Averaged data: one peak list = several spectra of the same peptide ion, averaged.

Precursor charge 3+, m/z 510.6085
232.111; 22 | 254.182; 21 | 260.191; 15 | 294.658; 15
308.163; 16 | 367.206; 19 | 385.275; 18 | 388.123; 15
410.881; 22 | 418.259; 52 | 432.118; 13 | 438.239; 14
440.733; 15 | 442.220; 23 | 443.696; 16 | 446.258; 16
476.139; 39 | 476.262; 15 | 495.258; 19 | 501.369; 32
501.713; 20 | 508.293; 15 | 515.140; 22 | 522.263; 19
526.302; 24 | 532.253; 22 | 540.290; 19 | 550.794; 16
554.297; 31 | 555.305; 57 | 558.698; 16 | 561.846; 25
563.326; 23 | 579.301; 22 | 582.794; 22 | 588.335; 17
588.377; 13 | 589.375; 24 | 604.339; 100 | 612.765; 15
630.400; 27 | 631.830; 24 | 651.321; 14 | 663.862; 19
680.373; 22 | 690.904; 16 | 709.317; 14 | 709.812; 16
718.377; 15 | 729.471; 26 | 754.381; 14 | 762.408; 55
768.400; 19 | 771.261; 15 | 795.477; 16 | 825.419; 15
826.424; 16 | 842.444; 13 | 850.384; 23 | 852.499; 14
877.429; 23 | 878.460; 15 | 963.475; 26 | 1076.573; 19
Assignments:
mz,ion
260.19,y2 +IK
418.26,y4 +GT
604.34,y5 +W
762.41,y7 +GT
877.43,y8 +D
554.30,b5
768.40,b7 +VD
825.42,b8 +G
526.30,a5
308.16,internal HGI
826.42,b8 iso1
Ranking:
1. FVHGIVDGTWGTIK | 99%
Chemical formula: C72H108N18O19; Calculated mass: 1528.8038 Da; Matched intensity: 26%; Cleavages seen: 7 of 13

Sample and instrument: The specimen is from Zea mays. Which fragmentation method? CID.